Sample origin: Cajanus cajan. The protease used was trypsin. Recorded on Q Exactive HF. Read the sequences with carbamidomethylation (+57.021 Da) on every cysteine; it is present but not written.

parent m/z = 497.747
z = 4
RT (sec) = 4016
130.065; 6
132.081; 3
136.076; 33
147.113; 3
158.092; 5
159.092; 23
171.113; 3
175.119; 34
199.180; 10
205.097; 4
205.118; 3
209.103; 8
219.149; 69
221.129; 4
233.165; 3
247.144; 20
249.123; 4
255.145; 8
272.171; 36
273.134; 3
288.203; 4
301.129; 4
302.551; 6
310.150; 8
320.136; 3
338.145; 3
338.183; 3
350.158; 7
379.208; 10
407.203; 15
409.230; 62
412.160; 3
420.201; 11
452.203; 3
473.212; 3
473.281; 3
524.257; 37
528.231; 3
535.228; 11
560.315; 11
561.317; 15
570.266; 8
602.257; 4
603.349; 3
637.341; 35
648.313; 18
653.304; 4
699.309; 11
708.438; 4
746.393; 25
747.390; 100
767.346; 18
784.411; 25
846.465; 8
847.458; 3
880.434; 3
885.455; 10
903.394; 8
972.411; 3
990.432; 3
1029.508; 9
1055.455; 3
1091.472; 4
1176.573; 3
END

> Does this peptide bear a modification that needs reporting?
No modification to report.

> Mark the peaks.
y1 at 175.12 | y2 at 272.17 | y3 at 409.23 | y3²⁺ at 205.12 | y4 at 524.26 | y5 at 637.34 | y6 at 784.41 | y7 at 885.46 | y9 at 1029.51 | y10 at 1176.57 | y1-NH3 at 158.09 | y2-NH3 at 255.15 | int. TAH at 310.15 | int. PTAH at 407.20 | int. TAHY at 473.21 | int. PTAHY at 570.27 | int. PTAHYE at 699.31 | Y immonium at 136.08

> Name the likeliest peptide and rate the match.
IPTAHYEFGSTFIDHPR
Conf.: 0.99
Alternatives: none